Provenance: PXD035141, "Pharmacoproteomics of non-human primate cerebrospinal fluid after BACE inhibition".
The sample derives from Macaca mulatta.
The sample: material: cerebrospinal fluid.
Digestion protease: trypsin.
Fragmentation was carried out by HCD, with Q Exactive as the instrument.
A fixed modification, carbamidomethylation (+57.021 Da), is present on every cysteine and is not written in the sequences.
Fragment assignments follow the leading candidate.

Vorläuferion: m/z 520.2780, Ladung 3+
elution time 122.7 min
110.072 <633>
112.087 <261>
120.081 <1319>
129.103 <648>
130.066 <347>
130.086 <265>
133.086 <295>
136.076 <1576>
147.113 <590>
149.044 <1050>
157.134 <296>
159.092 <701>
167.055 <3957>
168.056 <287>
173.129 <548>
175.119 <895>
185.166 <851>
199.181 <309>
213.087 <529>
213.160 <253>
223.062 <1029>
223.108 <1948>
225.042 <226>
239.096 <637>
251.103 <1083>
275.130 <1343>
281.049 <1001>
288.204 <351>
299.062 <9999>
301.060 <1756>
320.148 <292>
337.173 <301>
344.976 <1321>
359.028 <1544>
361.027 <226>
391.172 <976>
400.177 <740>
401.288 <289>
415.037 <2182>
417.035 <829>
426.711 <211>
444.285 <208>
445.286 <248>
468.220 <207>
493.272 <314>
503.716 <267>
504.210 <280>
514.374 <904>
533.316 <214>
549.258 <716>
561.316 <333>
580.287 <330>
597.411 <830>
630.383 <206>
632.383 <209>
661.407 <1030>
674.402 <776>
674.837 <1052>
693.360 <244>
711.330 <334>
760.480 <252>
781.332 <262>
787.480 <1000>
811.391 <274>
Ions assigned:
110.072: immonium H
112.087: immonium R-NH3
136.076: immonium Y
175.119: y1
275.130: b4++
288.204: y2
320.148: b2-NH3
337.173: b2
391.172: b6-H2O++
400.177: b6++
401.288: y3
514.374: y4
549.258: b4
597.411: y5-CH4SO
661.407: y5
760.480: y6
781.332: b6-H2O
Peptide: (carb)-RHPDYSVM(ox)LLLR
Chance of being right: 0.85
Other possibilities: nothing close
Mods: carbamylation on the N-terminus and oxidation on M8 | Formula: C68H111N21O19S | Theoretical neutral mass: 1557.8086 Da | Matched intensity: 21% | Neutral mass: 1557.812 Da | Order taken from the database: R1-H2, P3-D4, Y5-S6